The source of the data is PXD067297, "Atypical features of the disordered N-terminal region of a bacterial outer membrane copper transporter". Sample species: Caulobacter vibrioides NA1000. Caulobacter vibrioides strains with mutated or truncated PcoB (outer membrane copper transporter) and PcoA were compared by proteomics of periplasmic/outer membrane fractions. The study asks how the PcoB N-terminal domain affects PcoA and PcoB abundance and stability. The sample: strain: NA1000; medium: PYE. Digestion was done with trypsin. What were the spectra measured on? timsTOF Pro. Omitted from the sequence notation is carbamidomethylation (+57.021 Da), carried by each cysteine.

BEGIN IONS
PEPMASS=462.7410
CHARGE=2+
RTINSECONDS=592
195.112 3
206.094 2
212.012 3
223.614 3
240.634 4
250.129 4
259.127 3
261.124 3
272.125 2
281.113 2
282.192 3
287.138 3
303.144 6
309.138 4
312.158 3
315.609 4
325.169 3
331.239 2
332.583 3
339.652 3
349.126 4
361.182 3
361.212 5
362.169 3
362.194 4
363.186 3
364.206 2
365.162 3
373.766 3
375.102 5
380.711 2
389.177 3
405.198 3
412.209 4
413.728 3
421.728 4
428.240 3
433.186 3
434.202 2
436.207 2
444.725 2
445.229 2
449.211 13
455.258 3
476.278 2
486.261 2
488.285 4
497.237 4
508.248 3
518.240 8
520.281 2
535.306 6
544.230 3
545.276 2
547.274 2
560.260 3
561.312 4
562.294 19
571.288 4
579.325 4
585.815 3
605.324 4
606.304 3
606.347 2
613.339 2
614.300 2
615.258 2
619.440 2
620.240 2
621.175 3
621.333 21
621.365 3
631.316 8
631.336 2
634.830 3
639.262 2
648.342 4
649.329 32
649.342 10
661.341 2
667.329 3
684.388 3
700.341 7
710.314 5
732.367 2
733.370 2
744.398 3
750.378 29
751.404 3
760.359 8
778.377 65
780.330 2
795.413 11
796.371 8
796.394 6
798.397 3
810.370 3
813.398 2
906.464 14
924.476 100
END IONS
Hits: {"YRELSEK": "98%"}
Molecular formula: C40H65N11O14 | Matched intensity: 53% | Bond coverage: 5 of 6 | Source protein: Phospho-2-dehydro-3-deoxyheptonate aldolase (CCNA_02385, A0A0H3CBY3) | Protein's organism: Caulobacter vibrioides | Observed mass: 923.467 Da
Matched peaks: 259.127 -> y(2)-17 | 303.144 -> b(2)-17 | 325.169 -> b(5)(2+) | 363.186 -> y(3) | 449.211 -> b(3) | 476.278 -> y(4) | 545.276 -> b(4)-17 | 562.294 -> b(4) | 605.324 -> y(5) | 621.333 -> a(5) | 631.316 -> b(5)-18 | 649.329 -> b(5) | 744.398 -> y(6)-17 | 750.378 -> a(6) | 760.359 -> b(6)-18 | 778.377 -> b(6) | 924.476 -> precursor